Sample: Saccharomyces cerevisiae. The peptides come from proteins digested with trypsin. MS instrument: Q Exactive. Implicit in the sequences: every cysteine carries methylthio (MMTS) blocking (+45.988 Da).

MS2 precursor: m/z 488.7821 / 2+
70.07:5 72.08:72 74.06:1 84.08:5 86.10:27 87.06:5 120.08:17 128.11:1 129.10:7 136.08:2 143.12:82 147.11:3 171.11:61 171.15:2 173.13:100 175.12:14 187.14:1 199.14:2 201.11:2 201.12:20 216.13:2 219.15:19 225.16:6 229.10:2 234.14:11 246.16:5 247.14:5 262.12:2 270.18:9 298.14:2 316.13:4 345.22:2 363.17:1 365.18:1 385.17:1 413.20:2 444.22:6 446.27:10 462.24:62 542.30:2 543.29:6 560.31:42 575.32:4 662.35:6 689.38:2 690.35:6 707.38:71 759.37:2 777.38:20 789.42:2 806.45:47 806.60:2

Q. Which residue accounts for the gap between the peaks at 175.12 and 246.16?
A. The spacing of 71.04 matches alanine (A), whose residue mass is 71.04.

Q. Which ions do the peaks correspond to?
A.
mz,ion
72.08,imm V
74.06,imm T
87.06,imm N
120.08,imm F
143.12,a2
171.11,b2
171.15,int. VV-CO
173.13,int. TV-CO
175.12,y1
199.14,int. VV
201.12,int. TV
219.15,int. VF-CO
246.16,y2
247.14,int. VF
262.12,int. FN
270.18,b3
345.22,y3
363.17,int. FNT
446.27,y4
462.24,int. VFNT
542.30,y5-H2O
543.29,y5-NH3
560.31,y5
689.38,y6-H2O
690.35,y6-NH3
707.38,y6
789.42,y7-NH3
806.45,y7

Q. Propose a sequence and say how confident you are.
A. AVVFNTVAR
Estimated confidence: 0.99